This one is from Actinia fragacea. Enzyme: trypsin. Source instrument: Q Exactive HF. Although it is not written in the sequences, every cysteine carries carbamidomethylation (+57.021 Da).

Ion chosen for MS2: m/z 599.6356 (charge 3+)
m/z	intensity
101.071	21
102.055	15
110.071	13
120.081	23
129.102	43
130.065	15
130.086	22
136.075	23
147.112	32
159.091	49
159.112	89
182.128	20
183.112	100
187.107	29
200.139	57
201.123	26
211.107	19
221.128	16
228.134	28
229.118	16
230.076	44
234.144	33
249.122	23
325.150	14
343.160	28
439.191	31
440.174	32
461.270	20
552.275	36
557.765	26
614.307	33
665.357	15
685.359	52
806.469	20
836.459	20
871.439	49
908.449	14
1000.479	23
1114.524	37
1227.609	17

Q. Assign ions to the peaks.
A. LS-H2O internal (183.112), a2 (200.139), y6 (685.359), imm. W (159.091), y7 (871.439), ND internal (230.076), y1-H2O (129.102), y9 (1114.524), b5-H2O (552.275), y2 (234.144), y10²⁺ (614.307), y1 (147.112), b4-NH3 (440.174), b4-H2O (439.191), b2 (228.134), NDI internal (343.160), LS internal (201.123), y9²⁺ (557.765), y8 (1000.479), y1-NH3 (130.086), a1 (101.071), y4 (461.270), b2-NH3 (211.107), y10 (1227.609), DI internal (229.118), imm. E (102.055), b6-H2O (665.357), b3-NH3 (325.150), b8-H2O (908.449), imm. H (110.071)

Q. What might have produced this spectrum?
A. QVNDILNEWSHNLSK
Confidence: firm
Competing matches: n/a

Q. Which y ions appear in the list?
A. y1, y2, y4, y6, y7, y8, y9 and y10.

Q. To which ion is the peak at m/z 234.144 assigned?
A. m/z 234.144 corresponds to y2, i.e. the last 2 residues (SK), charge 1+.

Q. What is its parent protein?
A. 26S proteasome non-ATPase regulatory subunit 12-like (LOC116295039, A0A6P8HTP9, Actinia tenebrosa), residues 425 to 439.